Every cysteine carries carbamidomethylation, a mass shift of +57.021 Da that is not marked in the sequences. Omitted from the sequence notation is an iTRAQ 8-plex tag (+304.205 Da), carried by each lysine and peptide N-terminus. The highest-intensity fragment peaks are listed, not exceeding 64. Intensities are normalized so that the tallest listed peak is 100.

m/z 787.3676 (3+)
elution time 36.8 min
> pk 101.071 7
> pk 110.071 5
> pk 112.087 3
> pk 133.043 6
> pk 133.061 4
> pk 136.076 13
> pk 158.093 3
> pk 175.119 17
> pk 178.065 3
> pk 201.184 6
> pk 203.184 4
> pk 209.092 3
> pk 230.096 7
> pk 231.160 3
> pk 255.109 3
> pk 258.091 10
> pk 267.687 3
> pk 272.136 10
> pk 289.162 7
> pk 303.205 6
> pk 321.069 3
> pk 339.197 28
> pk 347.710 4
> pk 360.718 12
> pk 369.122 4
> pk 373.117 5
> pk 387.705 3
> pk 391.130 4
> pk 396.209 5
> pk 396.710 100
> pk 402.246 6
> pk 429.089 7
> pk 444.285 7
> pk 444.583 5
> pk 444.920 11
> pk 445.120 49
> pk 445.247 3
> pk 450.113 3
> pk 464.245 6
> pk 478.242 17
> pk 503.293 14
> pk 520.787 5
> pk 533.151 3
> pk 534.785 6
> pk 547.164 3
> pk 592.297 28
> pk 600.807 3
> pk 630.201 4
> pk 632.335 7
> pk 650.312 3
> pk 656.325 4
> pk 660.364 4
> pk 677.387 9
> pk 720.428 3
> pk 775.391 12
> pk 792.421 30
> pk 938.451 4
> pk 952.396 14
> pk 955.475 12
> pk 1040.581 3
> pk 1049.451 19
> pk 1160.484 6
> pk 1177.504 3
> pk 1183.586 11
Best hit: RTDDYLDQPCCETINR
Confidence in the match: 99%
Mods: only the fixed ones; Matched intensity: 72%; Bond coverage: 13 of 15; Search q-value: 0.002; Protein match: Rab GDP dissociation inhibitor beta (Gdi2, P50399); Protein positions: 193-208; Neutral mass: 2359.081 Da; Termini: one end was not made by the enzyme; Order not shown by the fragments: T2-D3
Peaks accounted for:
imm Q	101.071
imm R-NH3	112.087
imm C(cam)	133.043
imm Y	136.076
y1-NH3	158.093
y1	175.119
internal-PC-CO	230.096
b1²⁺	231.160
internal-PC	258.091
y2-NH3	272.136
y2	289.162
internal-CC	321.069
b3²⁺	339.197
internal-CET-H2O	373.117
b4-H2O²⁺	387.705
internal-CET	391.130
b4²⁺	396.710
y3	402.246
internal-CCE	450.113
b5²⁺	478.242
y4	503.293
b6²⁺	534.785
internal-PCCE	547.164
b7²⁺	592.297
y5	632.335
b8²⁺	656.325
b3-NH3	660.364
b3	677.387
b4-NH3	775.391
b4	792.421
b5-NH3	938.451
y7	952.396
b5	955.475
y8	1049.451
y9-NH3	1160.484
y9	1177.504
b7	1183.586

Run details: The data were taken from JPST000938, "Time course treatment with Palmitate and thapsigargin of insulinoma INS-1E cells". The sample material stems from Rattus rattus. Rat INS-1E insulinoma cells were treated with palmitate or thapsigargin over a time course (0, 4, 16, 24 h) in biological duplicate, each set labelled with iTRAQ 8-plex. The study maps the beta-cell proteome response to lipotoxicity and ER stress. Experimental condition: material: INS-1E insulinoma cells; strain: INS-1E. Protease for the digest: trypsin. The instrument in this experiment was LTQ Orbitrap Velos; ions were fragmented by HCD.